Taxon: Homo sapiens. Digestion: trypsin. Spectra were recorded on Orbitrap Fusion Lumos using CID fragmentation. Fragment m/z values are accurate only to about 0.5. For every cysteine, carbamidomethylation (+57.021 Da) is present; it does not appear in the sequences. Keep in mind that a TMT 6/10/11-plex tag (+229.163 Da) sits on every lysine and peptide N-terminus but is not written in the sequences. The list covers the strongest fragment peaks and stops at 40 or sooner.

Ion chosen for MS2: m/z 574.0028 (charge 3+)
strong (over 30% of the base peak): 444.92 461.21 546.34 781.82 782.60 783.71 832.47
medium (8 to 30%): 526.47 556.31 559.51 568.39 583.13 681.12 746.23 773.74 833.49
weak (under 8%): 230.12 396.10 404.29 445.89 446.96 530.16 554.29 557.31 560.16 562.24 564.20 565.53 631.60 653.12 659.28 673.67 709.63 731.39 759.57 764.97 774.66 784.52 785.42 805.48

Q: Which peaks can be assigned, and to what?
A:
- y4++, 230.12
- b3++, 444.92
- b4++, 526.47
- y5, 556.31
- y5 isotope, 557.31
- parent-H2O+++, 568.39
- b5++, 583.13
- b6++, 631.60
- y9++, 653.12
- b7++, 681.12
- b8++, 709.63
- b9++ or b2, 773.74
- y7, 832.47
- y7 isotope, 833.49

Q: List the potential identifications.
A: WKDYLPVGQR - 99%

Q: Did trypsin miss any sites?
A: Missed cleavage count: 1; located after K2.

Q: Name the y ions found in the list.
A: y4, y5, y7 and y9.

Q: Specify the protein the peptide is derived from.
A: RNA/RNP complex-1-interacting phosphatase (DUSP11, O75319), residues 35 to 44.